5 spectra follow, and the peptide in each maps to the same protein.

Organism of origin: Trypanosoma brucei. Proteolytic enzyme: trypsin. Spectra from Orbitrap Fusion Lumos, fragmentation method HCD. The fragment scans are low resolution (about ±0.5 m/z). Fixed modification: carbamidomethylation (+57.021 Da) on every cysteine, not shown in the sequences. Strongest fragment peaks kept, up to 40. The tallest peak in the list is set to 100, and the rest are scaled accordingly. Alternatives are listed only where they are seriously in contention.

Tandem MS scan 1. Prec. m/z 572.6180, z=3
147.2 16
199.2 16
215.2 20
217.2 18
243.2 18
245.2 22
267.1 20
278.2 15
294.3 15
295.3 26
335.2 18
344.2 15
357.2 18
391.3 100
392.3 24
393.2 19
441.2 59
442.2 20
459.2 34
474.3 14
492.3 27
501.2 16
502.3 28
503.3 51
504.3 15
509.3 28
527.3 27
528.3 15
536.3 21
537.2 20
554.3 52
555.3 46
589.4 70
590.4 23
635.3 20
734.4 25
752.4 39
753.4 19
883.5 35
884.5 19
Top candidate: LENYDVVMYPTPFK
P(correct): 0.99
Close rivals: none
Assigned peaks: 147.2 -> y1, 215.2 -> a2, 243.2 -> b2, 294.3 -> y2, 295.3 -> y5++, 357.2 -> b3, 391.3 -> y3, 392.3 -> y3 iso1, 492.3 -> y4, 502.3 -> b4-H2O, 589.4 -> y5, 590.4 -> y5 iso1, 635.3 -> b5, 734.4 -> b6, 752.4 -> y6, 753.4 -> y6 iso1, 883.5 -> y7, 884.5 -> y7 iso1

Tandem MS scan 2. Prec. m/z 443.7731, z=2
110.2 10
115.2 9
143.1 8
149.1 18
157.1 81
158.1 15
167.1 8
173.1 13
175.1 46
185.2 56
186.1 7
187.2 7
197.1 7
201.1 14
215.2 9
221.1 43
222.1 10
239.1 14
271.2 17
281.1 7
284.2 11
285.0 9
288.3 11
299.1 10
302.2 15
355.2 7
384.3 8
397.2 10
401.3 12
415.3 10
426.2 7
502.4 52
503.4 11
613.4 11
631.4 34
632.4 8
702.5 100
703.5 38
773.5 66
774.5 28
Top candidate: LAAETLLR
P(correct): 0.99
Close rivals: none
Assigned peaks: 157.1 -> a2, 167.1 -> b2-H2O, 175.1 -> y1, 185.2 -> b2, 271.2 -> y2-NH3, 288.3 -> y2, 384.3 -> y3-NH3, 401.3 -> y3, 502.4 -> y4, 503.4 -> y4 iso1, 613.4 -> y5-H2O, 631.4 -> y5, 632.4 -> y5 iso1, 702.5 -> y6, 703.5 -> y6 iso1, 773.5 -> y7, 774.5 -> y7 iso1

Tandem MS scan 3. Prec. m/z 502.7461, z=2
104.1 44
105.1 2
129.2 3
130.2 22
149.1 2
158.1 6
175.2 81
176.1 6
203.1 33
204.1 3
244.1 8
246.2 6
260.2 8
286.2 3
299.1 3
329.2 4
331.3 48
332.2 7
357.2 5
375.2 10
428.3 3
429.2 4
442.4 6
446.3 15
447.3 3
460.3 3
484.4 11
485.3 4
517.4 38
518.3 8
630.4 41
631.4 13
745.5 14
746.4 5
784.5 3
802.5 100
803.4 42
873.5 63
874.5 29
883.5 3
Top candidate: MAGDLADGVR
P(correct): 0.99
Close rivals: none
Assigned peaks: 158.1 -> y1-NH3, 175.2 -> y1 or a2, 203.1 -> b2, 260.2 -> b3, 331.3 -> y3, 357.2 -> b4-H2O, 375.2 -> b4, 429.2 -> y4-NH3, 446.3 -> y4, 447.3 -> y4 iso1, 460.3 -> a5, 517.4 -> y5, 518.3 -> y5 iso1, 630.4 -> y6, 631.4 -> y6 iso1, 745.5 -> y7, 746.4 -> y7 iso1, 784.5 -> y8-H2O, 802.5 -> y8, 803.4 -> y8 iso1, 873.5 -> y9, 874.5 -> y9 iso1

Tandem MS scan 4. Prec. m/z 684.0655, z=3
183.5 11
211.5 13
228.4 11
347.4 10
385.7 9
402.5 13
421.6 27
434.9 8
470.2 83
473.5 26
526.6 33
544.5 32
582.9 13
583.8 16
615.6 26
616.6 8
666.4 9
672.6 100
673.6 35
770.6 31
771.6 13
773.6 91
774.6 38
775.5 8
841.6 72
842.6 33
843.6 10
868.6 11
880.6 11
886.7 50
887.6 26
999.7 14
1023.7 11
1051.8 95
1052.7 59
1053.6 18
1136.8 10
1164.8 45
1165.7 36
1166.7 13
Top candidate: RVIQTGDAPLILTGAAALNR
P(correct): 0.99
Close rivals: none
Assigned peaks: 402.5 -> y3, 421.6 -> b8++, 470.2 -> b9++, 473.5 -> y4, 526.6 -> b10++, 544.5 -> y5, 582.9 -> b11++, 615.6 -> y6, 616.6 -> y6 iso1, 672.6 -> y7, 673.6 -> y7 iso1, 770.6 -> b7, 771.6 -> b7 iso1, 773.6 -> y8, 774.6 -> y8 iso1, 841.6 -> b8 or y17++, 868.6 -> y9-H2O, 886.7 -> y9, 887.6 -> y9 iso1, 999.7 -> y10, 1051.8 -> b10, 1052.7 -> b10 iso1, 1164.8 -> b11, 1165.7 -> b11 iso1

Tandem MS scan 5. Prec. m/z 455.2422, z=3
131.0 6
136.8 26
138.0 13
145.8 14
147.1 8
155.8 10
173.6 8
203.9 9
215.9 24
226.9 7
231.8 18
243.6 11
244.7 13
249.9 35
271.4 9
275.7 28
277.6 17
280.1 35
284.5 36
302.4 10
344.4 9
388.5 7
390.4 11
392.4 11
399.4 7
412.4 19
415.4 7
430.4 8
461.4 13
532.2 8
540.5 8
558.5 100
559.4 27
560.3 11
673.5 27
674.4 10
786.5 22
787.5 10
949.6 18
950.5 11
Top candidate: ATELYLDPADKK
P(correct): 0.99
Close rivals: none
Assigned peaks: 280.1 -> y5++, 390.4 -> y3, 415.4 -> b4, 461.4 -> y4, 532.2 -> y9++, 540.5 -> y5-H2O, 558.5 -> y5, 559.4 -> y5 iso1, 673.5 -> y6, 674.4 -> y6 iso1, 786.5 -> y7, 787.5 -> y7 iso1, 949.6 -> y8, 950.5 -> y8 iso1

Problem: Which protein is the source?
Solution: Acetyl-CoA carboxylase, putative (Tb08.10K10.720, Q57YR7).